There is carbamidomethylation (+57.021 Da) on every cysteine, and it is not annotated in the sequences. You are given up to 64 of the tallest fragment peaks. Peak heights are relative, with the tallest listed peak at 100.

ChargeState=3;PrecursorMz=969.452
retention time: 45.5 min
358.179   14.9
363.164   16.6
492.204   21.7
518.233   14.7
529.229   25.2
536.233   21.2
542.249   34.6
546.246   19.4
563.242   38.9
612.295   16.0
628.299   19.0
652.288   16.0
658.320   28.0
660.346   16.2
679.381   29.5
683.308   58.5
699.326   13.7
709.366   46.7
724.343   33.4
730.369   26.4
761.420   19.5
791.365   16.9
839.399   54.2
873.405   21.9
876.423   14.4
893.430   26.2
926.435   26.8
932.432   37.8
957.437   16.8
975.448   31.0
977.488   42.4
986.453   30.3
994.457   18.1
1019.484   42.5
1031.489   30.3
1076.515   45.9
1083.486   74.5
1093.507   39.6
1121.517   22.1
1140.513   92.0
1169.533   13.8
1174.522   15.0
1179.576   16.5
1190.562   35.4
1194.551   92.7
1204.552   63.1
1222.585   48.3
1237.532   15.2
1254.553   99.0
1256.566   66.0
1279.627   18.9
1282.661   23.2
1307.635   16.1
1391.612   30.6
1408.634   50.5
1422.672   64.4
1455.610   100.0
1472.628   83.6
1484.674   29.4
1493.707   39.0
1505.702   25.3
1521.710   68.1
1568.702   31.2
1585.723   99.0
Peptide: TFNEALDTTQTVIW(diox)NGPM(ox)GVFEMEK (0.80) or TFNEALDTTQTVIW(diox)NGP(ox)MGVFEMEK (0.10)
Measured neutral mass: 2905.334 Da
Labelled peaks, assuming the first:
363.164	b3
492.204	b4
518.233	y4-H2O
536.233	y4
542.249	y9^2+
563.242	b5
658.320	b6-H2O
683.308	y5
791.365	b7
839.399	y7
893.430	y15^2+
957.437	y16^2+
975.448	b9-H2O
1019.484	y9-CH4SO
1076.515	y10-CH4SO
1083.486	y9
1121.517	b10
1140.513	y10
1190.562	y11-CH4SO
1204.552	b11-H2O
1237.532	y11-NH3
1254.553	y11
1455.610	y12-NH3
1472.628	y12
1521.710	y13-CH4SO
1568.702	y13-NH3
1585.723	y13

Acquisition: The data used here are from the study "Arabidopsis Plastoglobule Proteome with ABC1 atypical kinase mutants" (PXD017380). organism=Arabidopsis thaliana. Sample conditions: strain: Col-0; time: 2.5 weeks growth; medium: soil, 16 hour photoperiod. Protease used: trypsin. Source instrument: Q Exactive.